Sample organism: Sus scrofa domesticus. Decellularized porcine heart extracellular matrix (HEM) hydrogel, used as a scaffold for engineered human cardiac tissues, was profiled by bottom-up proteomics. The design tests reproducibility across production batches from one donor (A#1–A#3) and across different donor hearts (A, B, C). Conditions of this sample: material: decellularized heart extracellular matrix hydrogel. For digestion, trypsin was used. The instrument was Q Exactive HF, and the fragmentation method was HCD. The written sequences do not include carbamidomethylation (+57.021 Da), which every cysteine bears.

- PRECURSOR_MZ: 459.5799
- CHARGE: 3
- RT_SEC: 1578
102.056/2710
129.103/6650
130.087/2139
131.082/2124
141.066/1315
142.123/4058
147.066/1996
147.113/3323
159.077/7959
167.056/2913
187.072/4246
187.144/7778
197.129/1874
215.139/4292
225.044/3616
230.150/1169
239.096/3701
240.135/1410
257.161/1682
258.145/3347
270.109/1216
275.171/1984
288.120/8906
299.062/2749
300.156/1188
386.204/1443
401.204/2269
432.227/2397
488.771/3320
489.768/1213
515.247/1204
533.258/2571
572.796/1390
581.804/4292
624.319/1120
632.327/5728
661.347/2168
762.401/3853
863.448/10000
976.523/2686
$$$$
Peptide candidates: {"ITGEITTKEEQK": "99%"}
Error: -1.2 ppm
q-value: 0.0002
Observed mass: 1375.718 Da
Assigned peaks: imm E = 102.06; y1-H2O = 129.10; y1-NH3 = 130.09; int. TG-CO = 131.08; int. TG-H2O = 141.07; y1 = 147.11; int. TG = 159.08; int. GE = 187.07; a2 = 187.14; b2-H2O = 197.13; b2 = 215.14; int. TK = 230.15; y2-H2O = 257.16; y2-NH3 = 258.15; int. TGE-H2O = 270.11; y2 = 275.17; int. TGE = 288.12; int. GEI = 300.16; y3-H2O = 386.20; b4 = 401.20; y7++ = 432.23; y8++ = 488.77; y4-H2O = 515.25; y4 = 533.26; y10-H2O++ = 572.80; y10++ = 581.80; y11++ = 632.33; y5 = 661.35; y6 = 762.40; y7 = 863.45; y8 = 976.52